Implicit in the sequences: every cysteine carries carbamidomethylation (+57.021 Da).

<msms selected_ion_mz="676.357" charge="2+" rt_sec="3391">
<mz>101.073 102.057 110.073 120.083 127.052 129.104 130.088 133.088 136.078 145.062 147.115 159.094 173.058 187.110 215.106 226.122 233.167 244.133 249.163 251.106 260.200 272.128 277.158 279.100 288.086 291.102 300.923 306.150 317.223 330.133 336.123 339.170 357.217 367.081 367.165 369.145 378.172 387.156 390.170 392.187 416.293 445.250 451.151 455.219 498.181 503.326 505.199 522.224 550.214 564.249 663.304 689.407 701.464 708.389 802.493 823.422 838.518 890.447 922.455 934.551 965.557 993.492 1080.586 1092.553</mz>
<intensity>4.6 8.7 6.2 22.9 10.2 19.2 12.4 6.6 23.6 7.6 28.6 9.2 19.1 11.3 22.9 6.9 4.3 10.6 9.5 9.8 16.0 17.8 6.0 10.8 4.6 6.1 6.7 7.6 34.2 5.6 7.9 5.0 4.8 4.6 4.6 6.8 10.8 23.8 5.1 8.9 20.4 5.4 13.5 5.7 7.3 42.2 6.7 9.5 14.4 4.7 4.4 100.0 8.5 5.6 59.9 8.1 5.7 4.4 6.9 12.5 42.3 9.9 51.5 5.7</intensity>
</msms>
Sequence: GDVDYIWSVGLK (confidence 0.99)
Mods: none | Elemental formula: C63H94N14O19 | Explained intensity: 72% | Bond coverage: 10 of 11 | Measured neutral mass: 1350.699 Da | Residues the ladder does not order: G1-D2
Assignments: y1-H2O (129.104), y1-NH3 (130.088), imm(Y) (136.078), a2 (145.062), y1 (147.115), imm(W) (159.094), b2 (173.058), SV internal (187.110), DV internal (215.106), a3 (244.133), YI-CO internal (249.163), DY-CO internal (251.106), y2 (260.200), b3 (272.128), YI internal (277.158), DY internal (279.100), y3 (317.223), DVD internal (330.133), SVGL internal (357.217), b4-H2O (369.145), VDY internal (378.172), b4 (387.156), DYI internal (392.187), y4 (416.293), y5 (503.326), b6 (663.304), y6 (689.407), y7 (802.493), y8 (965.557), y9 (1080.586)

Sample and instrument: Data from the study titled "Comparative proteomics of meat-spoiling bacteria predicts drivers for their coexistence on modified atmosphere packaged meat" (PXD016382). Conditions of this sample: material: bacterial cells; medium: meat simulation medium; time: exponential growth phase. Digestion enzyme: trypsin. Instrument: Q Exactive HF-X; fragmentation: HCD.